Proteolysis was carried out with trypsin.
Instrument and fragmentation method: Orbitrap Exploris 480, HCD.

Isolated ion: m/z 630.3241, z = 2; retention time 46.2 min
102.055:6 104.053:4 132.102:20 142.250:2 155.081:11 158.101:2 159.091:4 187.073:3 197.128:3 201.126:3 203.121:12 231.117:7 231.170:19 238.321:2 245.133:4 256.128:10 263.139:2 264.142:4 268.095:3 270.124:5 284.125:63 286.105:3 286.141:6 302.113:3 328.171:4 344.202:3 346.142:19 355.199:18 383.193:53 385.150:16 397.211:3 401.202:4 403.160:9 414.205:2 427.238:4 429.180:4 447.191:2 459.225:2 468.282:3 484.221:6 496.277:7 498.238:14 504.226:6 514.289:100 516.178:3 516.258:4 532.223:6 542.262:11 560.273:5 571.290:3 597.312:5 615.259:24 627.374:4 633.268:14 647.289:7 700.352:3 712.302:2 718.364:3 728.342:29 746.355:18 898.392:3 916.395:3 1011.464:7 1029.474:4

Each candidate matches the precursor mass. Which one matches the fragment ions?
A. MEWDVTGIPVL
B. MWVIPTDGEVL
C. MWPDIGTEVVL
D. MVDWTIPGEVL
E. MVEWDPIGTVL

(D)

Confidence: 99%
Assigned peaks: E immonium 102.06; M immonium 104.05; y1 132.10; int(PG) 155.08; W immonium 159.09; int(GE) 187.07; a2 203.12; b2 231.12; y2 231.17; int(PGE) 284.13; int(GEV) 286.14; int(DW) 302.11; b3 346.14; int(PGEV) 383.19; int(DWT-H2O) 385.15; int(IPGE) 397.21; int(DWT) 403.16; y5-H2O 496.28; a4 504.23; y5 514.29; b4 532.22; b5-H2O 615.26; y6 627.37; b5 633.27; a6 718.36; b6-H2O 728.34; b6 746.36; b9-H2O 1011.46; b9 1029.47